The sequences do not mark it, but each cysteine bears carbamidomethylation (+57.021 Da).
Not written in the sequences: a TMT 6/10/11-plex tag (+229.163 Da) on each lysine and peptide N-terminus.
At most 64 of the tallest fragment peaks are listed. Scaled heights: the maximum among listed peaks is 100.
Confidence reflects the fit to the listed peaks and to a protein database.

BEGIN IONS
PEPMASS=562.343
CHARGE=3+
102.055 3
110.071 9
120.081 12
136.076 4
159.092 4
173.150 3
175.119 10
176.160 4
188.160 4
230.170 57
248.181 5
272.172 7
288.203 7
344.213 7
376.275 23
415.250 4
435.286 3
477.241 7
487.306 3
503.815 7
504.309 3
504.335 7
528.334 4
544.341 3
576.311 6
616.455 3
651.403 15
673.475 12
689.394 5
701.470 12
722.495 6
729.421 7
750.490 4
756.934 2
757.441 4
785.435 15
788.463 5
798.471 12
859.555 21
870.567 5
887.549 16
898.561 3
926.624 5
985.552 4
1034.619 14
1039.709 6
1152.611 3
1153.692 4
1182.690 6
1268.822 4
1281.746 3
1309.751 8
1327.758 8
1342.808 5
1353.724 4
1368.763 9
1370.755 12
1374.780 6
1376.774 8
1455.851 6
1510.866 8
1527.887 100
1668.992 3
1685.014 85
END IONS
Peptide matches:
1. NKWFFQK	confident, 99%
PTMs: only the fixed ones
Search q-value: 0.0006
Measured neutral mass: 1684.007 Da
Stretches of unproven order: none
Peak identities:
1685.014,precursor
230.170,whole tag
376.275,y1
859.555,a3
887.549,b3
651.403,y3
1034.619,b4
673.475,a2
120.081,F immonium
701.470,b2
798.471,y4
1309.751,b6
504.335,y2
344.213,b1
159.092,W immonium
1281.746,a6
487.306,y2-NH3

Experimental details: organism=Homo sapiens. Sample details: material: esophageal biopsy; multiplexed: Barrett's esophagus, paired adjacent normal and non-Barrett's control biopsies. Peptides were generated by digestion with trypsin. The data come from Q Exactive HF-X. The peak lists were processed by MaxQuant, which moves fragments of known charge to their 1+ m/z.